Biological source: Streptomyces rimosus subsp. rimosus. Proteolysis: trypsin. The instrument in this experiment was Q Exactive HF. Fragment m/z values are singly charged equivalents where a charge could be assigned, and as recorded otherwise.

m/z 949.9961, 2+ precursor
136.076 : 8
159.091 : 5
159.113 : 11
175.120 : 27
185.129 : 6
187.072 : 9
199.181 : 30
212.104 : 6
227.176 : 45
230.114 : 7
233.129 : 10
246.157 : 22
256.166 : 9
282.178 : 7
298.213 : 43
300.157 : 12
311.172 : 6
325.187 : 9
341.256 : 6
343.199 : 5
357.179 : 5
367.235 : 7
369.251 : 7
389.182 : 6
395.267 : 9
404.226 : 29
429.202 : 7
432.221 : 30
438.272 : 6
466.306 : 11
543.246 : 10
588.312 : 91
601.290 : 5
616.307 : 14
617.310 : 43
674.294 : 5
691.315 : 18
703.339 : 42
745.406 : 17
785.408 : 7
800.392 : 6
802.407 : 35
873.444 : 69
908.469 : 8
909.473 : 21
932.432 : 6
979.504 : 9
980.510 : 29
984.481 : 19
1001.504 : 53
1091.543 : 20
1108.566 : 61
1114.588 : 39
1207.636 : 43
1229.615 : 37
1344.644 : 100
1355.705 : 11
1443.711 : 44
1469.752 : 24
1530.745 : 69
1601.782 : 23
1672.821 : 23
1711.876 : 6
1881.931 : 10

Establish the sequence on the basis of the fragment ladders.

From precursor m/z 949.9961 and charge 2+, the neutral mass comes to 1897.978 Da.

y series read C-terminus first; origin at water plus a proton (19.018):
y1 175.120: +156.102 = R
y2 246.157: +71.037 = A
y(n) 432.221: +186.064 = a mass that would fit W, or A + D, or E + G
y(n) 588.312: +156.091 = a mass that would fit R, or G + V
y(n) 703.339: +115.027 = D
y(n) 802.407: +99.068 = V
y(n) 873.444: +71.037 = A
y(n) 1001.504: +128.060 = Q
y(n) 1114.588: +113.084 = L/I
y(n) 1229.615: +115.027 = D
y(n) 1344.644: +115.029 = D
y(n) 1443.711: +99.067 = V
y(n) 1530.745: +87.034 = S
y(n) 1601.782: +71.037 = A
y(n) 1672.821: +71.039 = A
Last y -> MH+ (whole peptide): 226.16 = maybe L/I + L/I

Reading the b ions from the N-terminus, with a proton (1.007) as the start:
b2 227.176: +226.169 = maybe L/I + L/I
b3 298.213: +71.037 = A
b4 369.251: +71.038 = A
b(n) 785.408: +416.157 = a gap of unknown composition

The steps fix <gap 226.169>AASVDDLQAVD<gap 156.091><gap 186.064>AR, where a mass stands for residues that they leave open. L stands for leucine or isoleucine, which have the same mass.

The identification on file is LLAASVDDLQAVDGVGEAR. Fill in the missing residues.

The gap of 226.169 is LL, calculated 226.168.
The gap of 156.091 is GV, calculated 156.090.
The gap of 186.064 is GE, calculated 186.064.
Its calculated mass is 1897.975 Da, and the precursor gives 1897.978.

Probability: 0.99
Ions assigned:
  175.120 y1
  185.129 internal LA
  187.072 internal GE
  199.181 a2
  212.104 internal AAS-H2O
  227.176 b2
  230.114 internal AAS
  246.157 y2
  256.166 internal LAA
  298.213 b3
  341.256 a4
  343.199 internal LAAS
  357.179 internal DLQ
  369.251 b4
  432.221 y4
  438.272 b5-H2O
  588.312 y6
  703.339 y7
  785.408 b8
  802.407 y8
  873.444 y9
  984.481 y10-NH3
  1001.504 y10
  1114.588 y11
  1229.615 y12
  1344.644 y13
  1443.711 y14
  1530.745 y15
  1601.782 y16
  1672.821 y17